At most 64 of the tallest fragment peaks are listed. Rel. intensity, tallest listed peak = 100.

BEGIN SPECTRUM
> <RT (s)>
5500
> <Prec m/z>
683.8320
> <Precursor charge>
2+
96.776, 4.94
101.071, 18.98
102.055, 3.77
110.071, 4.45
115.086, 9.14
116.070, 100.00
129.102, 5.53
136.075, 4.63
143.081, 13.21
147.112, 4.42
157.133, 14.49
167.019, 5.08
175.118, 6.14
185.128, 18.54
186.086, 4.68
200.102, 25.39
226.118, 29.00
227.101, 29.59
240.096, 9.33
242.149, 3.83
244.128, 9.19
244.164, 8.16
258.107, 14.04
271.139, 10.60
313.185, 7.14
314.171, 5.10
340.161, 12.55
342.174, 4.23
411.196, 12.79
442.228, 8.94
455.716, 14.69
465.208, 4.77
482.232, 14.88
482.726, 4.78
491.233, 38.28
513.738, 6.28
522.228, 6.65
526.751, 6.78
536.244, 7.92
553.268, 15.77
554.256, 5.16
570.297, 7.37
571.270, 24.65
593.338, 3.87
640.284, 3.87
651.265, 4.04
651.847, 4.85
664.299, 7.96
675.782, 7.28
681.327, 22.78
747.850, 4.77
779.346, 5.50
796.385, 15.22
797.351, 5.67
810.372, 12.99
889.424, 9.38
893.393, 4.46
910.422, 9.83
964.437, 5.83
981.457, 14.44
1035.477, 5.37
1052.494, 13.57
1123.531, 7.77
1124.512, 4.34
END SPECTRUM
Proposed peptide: ALEQEPQNAAAQP
Est. probability: 0.99
Molecular formula: C57H91N17O22; Calculated mass: 1365.6525 Da; Precursor error: -2.2 ppm; Bonds covered: 10 of 12; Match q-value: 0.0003
Marked peaks: y1 116.070; y2 244.128; b2 185.128; b3 314.171; b4 442.228; b5 571.270; b7 796.385; b8 910.422; b9 981.457; b10 1052.494; b11 1123.531; y2-H2O 226.118; y2-NH3 227.101; b7-NH3 779.346; b8-NH3 893.393; b9-NH3 964.437; b10-NH3 1035.477; a2 157.133; AA-CO internal 115.086; AA internal 143.081; NA internal 186.086; AQ internal 200.102; EQ-H2O internal 240.096; EQ internal 258.107; AAQ internal 271.139; PQN internal 340.161; AAAQ internal 342.174; PQNA internal 411.196; PQNAA internal 482.232; PQNAAA internal 553.268; immonium Q 101.071; immonium E 102.055

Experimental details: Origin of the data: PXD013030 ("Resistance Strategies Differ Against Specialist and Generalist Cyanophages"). Experimental condition: organism: Synechococcus; treatment: cyanophage infection. Proteins were proteolysed with trypsin. Acquired on Q Exactive with HCD.